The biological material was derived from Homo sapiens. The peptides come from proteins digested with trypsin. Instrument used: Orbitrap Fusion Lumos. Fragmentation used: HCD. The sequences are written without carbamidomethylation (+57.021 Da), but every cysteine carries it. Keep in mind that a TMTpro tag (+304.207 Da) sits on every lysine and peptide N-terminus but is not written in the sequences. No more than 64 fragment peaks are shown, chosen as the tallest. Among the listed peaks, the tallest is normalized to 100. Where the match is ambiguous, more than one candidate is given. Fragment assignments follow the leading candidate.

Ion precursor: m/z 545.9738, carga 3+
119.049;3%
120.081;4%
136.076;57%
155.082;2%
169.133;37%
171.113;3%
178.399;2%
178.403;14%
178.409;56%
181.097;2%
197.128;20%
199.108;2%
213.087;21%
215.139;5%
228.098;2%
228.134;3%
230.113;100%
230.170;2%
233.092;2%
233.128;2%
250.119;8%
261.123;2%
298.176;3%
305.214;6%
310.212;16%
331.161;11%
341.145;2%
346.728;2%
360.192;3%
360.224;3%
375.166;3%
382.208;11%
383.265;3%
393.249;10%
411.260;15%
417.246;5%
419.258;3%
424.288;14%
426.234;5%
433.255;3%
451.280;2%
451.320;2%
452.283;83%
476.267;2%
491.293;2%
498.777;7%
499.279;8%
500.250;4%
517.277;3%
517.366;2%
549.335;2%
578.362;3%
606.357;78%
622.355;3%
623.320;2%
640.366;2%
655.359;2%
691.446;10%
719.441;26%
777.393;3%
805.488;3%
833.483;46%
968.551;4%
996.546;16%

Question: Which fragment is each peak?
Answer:
mz,ion
230.113,y(2)
331.161,y(3)
640.366,y(6)
452.283,b(1)
549.335,b(2)
606.357,b(3)
719.441,b(4)
833.483,b(5)
996.546,b(6)
213.087,y(2)-NH3
426.234,y(4)-H2O
622.355,y(6)-H2O
424.288,a(1)
578.362,a(3)
691.446,a(4)
805.488,a(5)
968.551,a(6)
155.082,int(PG)
169.133,int(PV-CO)
171.113,int(GI)
181.097,int(TP-H2O)
197.128,int(PV)
199.108,int(TP)
215.139,int(LT)
228.134,int(IN)
233.128,int(YP-CO)
261.123,int(YP)
310.212,int(PVL)
360.192,int(YPV)
375.166,int(NYP)
382.208,int(PGIN)
411.260,int(PVLT)
120.081,F immonium
136.076,Y immonium
305.214,tag ion

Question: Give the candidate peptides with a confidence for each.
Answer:
* FPGINYPVLTPN, 99%